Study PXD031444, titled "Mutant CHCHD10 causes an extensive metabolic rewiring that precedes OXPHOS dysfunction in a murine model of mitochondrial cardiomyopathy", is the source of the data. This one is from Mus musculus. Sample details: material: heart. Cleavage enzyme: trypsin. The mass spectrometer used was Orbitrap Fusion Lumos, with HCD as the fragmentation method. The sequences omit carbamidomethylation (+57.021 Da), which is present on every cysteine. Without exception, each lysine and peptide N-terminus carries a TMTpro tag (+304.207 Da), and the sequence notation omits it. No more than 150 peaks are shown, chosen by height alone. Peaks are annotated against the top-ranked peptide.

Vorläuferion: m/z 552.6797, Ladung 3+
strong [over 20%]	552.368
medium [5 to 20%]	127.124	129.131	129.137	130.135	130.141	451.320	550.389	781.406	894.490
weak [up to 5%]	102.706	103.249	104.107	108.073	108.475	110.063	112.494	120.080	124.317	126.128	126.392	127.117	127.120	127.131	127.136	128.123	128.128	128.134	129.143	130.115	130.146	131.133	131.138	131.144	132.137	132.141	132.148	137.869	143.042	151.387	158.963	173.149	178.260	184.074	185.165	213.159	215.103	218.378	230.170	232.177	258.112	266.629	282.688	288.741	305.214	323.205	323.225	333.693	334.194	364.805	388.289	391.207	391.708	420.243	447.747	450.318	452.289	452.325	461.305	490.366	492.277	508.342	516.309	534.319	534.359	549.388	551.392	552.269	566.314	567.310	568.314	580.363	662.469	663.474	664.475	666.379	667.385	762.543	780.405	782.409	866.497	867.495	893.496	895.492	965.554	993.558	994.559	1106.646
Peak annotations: y1 +K at 451.320 | y2 +V at 550.389 | y3 +L at 663.474 | y4 +V at 762.543 | b1 +D at 420.243 | b2 +F at 567.310 | b3 +V at 666.379 | b4 +D at 781.406 | b5 +L at 894.490 | b6 +V at 993.558 | b7 +L at 1106.646 | a5 at 866.497 | int. LV-CO at 185.165 | int. LV at 213.159 | int. VD at 215.103 | immonium F at 120.080 | tag ion at 305.214 | reporter ion at 126.128 | reporter ion at 127.120 | reporter ion at 127.124 | reporter ion at 127.131 | reporter ion at 127.136 | reporter ion at 128.123 | reporter ion at 128.128 | reporter ion at 128.134 | reporter ion at 129.131 | reporter ion at 129.137 | reporter ion at 129.143 | reporter ion at 130.135 | reporter ion at 130.141 | reporter ion at 130.146 | reporter ion at 131.133 | reporter ion at 131.138 | reporter ion at 131.144 | reporter ion at 132.137 | reporter ion at 132.141 | reporter ion at 132.148 | y1 iso1 at 452.325 | y2 iso1 at 551.392 | b2 iso1 at 568.314 | y3 iso1 at 664.475 | b3 iso1 at 667.385 | b4 iso1 at 782.409 | a5 iso1 at 867.495 | b5 iso1 at 895.492 | b6 iso1 at 994.559
Best match: DFVDLVLVK
How sure: 0.99
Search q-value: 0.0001; Taxon: Mus musculus; Measured neutral mass: 1655.017 Da